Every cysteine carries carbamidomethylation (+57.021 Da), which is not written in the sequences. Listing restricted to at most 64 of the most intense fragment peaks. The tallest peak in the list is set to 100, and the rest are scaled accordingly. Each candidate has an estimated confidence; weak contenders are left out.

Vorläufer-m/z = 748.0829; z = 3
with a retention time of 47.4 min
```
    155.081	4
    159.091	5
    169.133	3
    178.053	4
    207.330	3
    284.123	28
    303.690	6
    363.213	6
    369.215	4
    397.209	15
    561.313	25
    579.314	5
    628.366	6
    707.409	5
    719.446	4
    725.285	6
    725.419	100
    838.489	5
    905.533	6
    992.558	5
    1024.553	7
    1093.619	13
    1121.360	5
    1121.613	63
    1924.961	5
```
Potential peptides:
1. VPLRPVGWSEPGELPPGVLDK (strong, 90%)
PTMs: none; Molecular formula: C104H164N26O29; Calculated mass: 2241.2158 Da; Precursor mass error: +5.0 ppm; Source protein: Glycosyl transferase (RAM_04625, A0A9R0NRP5); Organism: Amycolatopsis mediterranei; Observed mass: 2241.227 Da; Stretches of unproven order: V1-G7, G12-E13, P16-K21
Peaks accounted for:
ion	m/z
int(PG)	155.081
Imm-W	159.091
a2	169.133
int(EPG)	284.123
y7++	363.213
int(PGEL)	397.209
b10++	561.313
int(PPGVLD)	579.314
y6	628.366
y7-H2O	707.409
b7	719.446
y7	725.419
y8	838.489
b8	905.533
b9	992.558
y10	1024.553
a10	1093.619
b10	1121.613

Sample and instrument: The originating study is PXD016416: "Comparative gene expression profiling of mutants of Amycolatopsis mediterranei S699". Sample organism: Amycolatopsis mediterranei S699. The digesting enzyme was trypsin. Data were collected on Q Exactive.